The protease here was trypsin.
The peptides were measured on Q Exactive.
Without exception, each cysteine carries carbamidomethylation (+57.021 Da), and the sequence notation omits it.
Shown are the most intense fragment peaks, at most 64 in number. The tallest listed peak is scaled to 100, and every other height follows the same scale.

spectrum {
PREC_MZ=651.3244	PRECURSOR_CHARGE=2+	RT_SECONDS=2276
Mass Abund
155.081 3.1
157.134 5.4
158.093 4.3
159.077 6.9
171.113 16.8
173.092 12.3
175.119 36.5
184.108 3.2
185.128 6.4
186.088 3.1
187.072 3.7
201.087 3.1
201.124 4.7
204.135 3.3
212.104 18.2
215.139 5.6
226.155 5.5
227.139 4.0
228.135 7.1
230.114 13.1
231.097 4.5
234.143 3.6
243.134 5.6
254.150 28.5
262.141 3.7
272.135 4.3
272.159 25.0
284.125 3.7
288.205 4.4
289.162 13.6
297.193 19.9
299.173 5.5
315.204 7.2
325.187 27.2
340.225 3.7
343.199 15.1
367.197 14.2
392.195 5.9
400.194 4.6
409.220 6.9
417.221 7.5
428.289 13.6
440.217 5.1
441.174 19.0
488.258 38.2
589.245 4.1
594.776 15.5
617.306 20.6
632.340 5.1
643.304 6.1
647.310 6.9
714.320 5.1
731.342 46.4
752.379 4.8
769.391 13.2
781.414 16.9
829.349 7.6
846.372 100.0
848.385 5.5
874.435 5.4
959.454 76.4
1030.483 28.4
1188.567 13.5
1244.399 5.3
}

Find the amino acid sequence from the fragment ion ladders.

Charge 2+ and m/z 651.3244 put the neutral mass of the precursor at 1300.634 Da.

y ions read from the C-terminal end; the starting point is water plus a proton (19.018):
y1 175.119: +156.101 = R
y2 289.162: +114.043 = N
y3 417.221: +128.059 = Q
y4 488.258: +71.037 = A
y5 617.306: +129.048 = E
y6 731.342: +114.036 = N
y7 846.372: +115.030 = D
y8 959.454: +113.082 = L/I
y9 1030.483: +71.029 = A
y11 1188.567: +158.084 = a gap that could be A + S, or G + T
From the final y ion to the whole peptide (MH+): 113.07 = L/I

The b series is read from the N-terminus and starts from a proton (1.007):
b2 171.113: +170.106 = a gap that could be A + V, or G + L/I
b3 272.159: +101.046 = T
b4 343.199: +71.040 = A

b 171.113 plus y 1188.567 differs from the neutral mass plus two protons by 57.03 = G

Matched to LGTALDNEAQNR, 1300.637 Da calc. The mass differences alone cannot distinguish L from I.

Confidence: 99%
Annotated peaks:
ion	m/z
TA-18 internal	155.081
AL-28 internal	157.134
y1-17	158.093
GT internal	159.077
b2	171.113
TA internal	173.092
y1	175.119
AL internal	185.128
EA internal	201.087
GTA-18 internal	212.104
GTA internal	230.114
b3-18	254.150
y2-17	272.135
b3	272.159
y2	289.162
a4	315.204
b4-18	325.187
b4	343.199
y3-17	400.194
y3	417.221
y4	488.258
y11^2	594.776
y5	617.306
y6-17	714.320
y6	731.342
y7-17	829.349
y7	846.372
y8	959.454
y9	1030.483
y11	1188.567